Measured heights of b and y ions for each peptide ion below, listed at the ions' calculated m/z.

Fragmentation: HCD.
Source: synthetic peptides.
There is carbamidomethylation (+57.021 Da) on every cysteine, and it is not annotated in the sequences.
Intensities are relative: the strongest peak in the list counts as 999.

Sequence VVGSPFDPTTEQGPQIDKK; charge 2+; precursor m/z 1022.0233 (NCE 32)
1844.90 (I=28) (y17)
1700.85 (I=157) (y15)
1603.80 (I=55) (y14)
1456.73 (I=162) (y13)
1341.70 (I=999) (y12)
1258.59 (I=12) (b12)
1244.65 (I=73) (y11)
1143.60 (I=125) (y10)
1042.55 (I=104) (y9)
1001.49 (I=12) (b10)
972.49 (I=33) (y18^2)
922.95 (I=102) (y17^2)
913.51 (I=78) (y8)
900.45 (I=13) (b9)
894.44 (I=67) (y16^2)
850.93 (I=490) (y15^2)
802.40 (I=25) (y14^2)
785.45 (I=247) (y7)
728.87 (I=100) (y13^2)
728.43 (I=157) (y6)
702.35 (I=174) (b7)
671.35 (I=310) (y12^2)
622.83 (I=12) (y11^2)
587.32 (I=25) (b6)
503.32 (I=60) (y4)
440.25 (I=28) (b5)
390.23 (I=165) (y3)
343.20 (I=147) (b4)
275.21 (I=273) (y2)
256.17 (I=178) (b3)
199.14 (I=322) (b2)
147.11 (I=60) (y1)

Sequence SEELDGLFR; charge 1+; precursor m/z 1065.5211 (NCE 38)
849.45 (I=82) (y7)
744.34 (I=14) (b7)
720.40 (I=108) (y6)
631.26 (I=48) (b6)
607.32 (I=29) (y5)
574.24 (I=16) (b5)
492.29 (I=999) (y4)
459.21 (I=17) (b4)
435.27 (I=25) (y3)
346.12 (I=247) (b3)
322.19 (I=55) (y2)
217.08 (I=320) (b2)
175.12 (I=355) (y1)

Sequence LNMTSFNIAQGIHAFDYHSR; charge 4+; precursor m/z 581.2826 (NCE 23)
1032.46 (I=17) (y8)
982.47 (I=126) (y17^2)
931.95 (I=200) (y16^2)
921.45 (I=16) (b8)
895.41 (I=29) (y7)
888.43 (I=123) (y15^2)
880.92 (I=26) (b16^2)
824.37 (I=18) (y6)
814.90 (I=322) (y14^2)
808.37 (I=127) (b7)
757.88 (I=398) (y13^2)
737.01 (I=58) (y19^3)
701.34 (I=999) (y12^2)
699.00 (I=330) (y18^3)
694.32 (I=63) (b6)
687.66 (I=60) (b18^3)
677.30 (I=18) (y5)
665.82 (I=300) (y11^2)
655.32 (I=323) (y17^3)
621.64 (I=227) (y16^3)
601.79 (I=235) (y10^2)
592.63 (I=153) (y15^3)
573.28 (I=69) (y9^2)
562.27 (I=51) (y4)
547.25 (I=28) (b5)
543.60 (I=72) (y14^3)
516.74 (I=84) (y8^2)
505.59 (I=30) (y13^3)
467.89 (I=92) (y12^3)
460.22 (I=65) (b4)
444.21 (I=32) (y11^3)
401.53 (I=10) (y10^3)
359.17 (I=89) (b3)
281.64 (I=139) (y4^2)
262.15 (I=23) (y2)
228.13 (I=545) (b2)

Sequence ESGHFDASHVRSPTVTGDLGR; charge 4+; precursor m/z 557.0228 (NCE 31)
907.96 (I=82) (y17^2)
834.43 (I=100) (y16^2)
754.85 (I=214) (b14^2)
741.39 (I=60) (y14^2)
717.39 (I=154) (y7)
699.35 (I=141) (y20^3)
697.88 (I=110) (y13^2)
670.34 (I=77) (y19^3)
651.33 (I=145) (y18^3)
629.35 (I=257) (y12^2)
618.32 (I=999) (y6)
612.28 (I=46) (b11^2)
579.81 (I=67) (y11^2)
556.62 (I=85) (y16^3)
518.28 (I=219) (y15^3)
517.27 (I=839) (y5)
503.57 (I=48) (b14^3)
465.59 (I=74) (y13^3)
460.25 (I=255) (y4)
411.16 (I=67) (b4)
359.20 (I=42) (y7^2)
345.22 (I=679) (y3)
309.66 (I=93) (y6^2)
274.10 (I=77) (b3)
232.14 (I=143) (y2)
217.08 (I=53) (b2)
175.12 (I=325) (y1)

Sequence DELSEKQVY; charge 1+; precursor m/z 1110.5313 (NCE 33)
929.46 (I=414) (b8)
866.46 (I=36) (y7)
830.39 (I=999) (b7)
753.38 (I=76) (y6)
702.33 (I=131) (b6)
666.35 (I=77) (y5)
574.24 (I=155) (b5)
537.30 (I=343) (y4)
445.19 (I=345) (b4)
358.16 (I=632) (b3)
245.08 (I=932) (b2)
182.08 (I=82) (y1)

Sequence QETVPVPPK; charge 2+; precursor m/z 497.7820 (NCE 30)
866.50 (I=21) (y8)
848.45 (I=4) (b8)
737.46 (I=86) (y7)
654.35 (I=18) (b6)
555.28 (I=6) (b5)
537.34 (I=255) (y5)
458.22 (I=17) (b4)
440.29 (I=18) (y4)
359.16 (I=22) (b3)
341.22 (I=999) (y3)
269.17 (I=45) (y5^2)
258.11 (I=51) (b2)
244.17 (I=165) (y2)
147.11 (I=80) (y1)

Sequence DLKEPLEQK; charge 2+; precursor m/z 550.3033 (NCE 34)
953.49 (I=22) (b8)
871.49 (I=291) (y7)
825.44 (I=77) (b7)
743.39 (I=416) (y6)
696.39 (I=58) (b6)
614.35 (I=999) (y5)
583.31 (I=21) (b5)
517.30 (I=55) (y4)
492.79 (I=218) (y8^2)
486.26 (I=353) (b4)
436.25 (I=433) (y7^2)
413.22 (I=14) (b7^2)
404.21 (I=86) (y3)
357.21 (I=82) (b3)
307.68 (I=11) (y5^2)
275.17 (I=200) (y2)
229.12 (I=61) (b2)
147.11 (I=166) (y1)